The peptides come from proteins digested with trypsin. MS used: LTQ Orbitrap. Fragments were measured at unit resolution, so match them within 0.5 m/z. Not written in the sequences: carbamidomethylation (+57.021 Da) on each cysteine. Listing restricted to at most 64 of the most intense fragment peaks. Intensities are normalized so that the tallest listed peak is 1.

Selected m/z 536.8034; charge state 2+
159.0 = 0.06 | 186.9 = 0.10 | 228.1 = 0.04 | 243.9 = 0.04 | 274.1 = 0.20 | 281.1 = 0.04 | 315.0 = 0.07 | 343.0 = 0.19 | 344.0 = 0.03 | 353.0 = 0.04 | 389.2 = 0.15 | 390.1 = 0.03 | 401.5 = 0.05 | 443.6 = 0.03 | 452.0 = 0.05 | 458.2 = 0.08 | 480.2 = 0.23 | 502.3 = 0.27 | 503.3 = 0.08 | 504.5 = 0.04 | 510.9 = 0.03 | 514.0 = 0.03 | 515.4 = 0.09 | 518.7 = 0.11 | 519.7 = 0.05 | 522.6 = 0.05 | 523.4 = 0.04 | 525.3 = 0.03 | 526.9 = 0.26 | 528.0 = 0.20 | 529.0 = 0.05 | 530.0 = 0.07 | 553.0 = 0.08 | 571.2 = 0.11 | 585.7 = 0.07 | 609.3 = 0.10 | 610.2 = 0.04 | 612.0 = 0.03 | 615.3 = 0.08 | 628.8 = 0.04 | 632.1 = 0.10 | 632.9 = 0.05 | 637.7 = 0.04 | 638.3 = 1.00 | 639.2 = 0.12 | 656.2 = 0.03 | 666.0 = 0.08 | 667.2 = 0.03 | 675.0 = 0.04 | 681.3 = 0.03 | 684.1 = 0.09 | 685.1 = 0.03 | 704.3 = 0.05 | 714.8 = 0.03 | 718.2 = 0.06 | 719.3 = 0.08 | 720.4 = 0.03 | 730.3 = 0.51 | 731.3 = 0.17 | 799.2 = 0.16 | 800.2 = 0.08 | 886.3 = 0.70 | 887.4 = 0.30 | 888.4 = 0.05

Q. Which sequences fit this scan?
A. SVGVDIIDVR
Reliability: 99%

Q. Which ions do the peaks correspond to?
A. 886.3 y_8 | 730.3 y_6 | 887.4 y_8+i | 502.3 y_4 | 274.1 y_2 | 343.0 b_4 | 731.3 y_6+i | 799.2 b_8 | 389.2 y_3 | 571.2 b_6 | 186.9 b_2 | 684.1 b_7 | 615.3 y_5 | 503.3 y_4+i | 800.2 b_8+i | 458.2 b_5 | 315.0 a_4 | 159.0 a_2 | 243.9 b_3 | 685.1 b_7+i | 390.1 y_3+i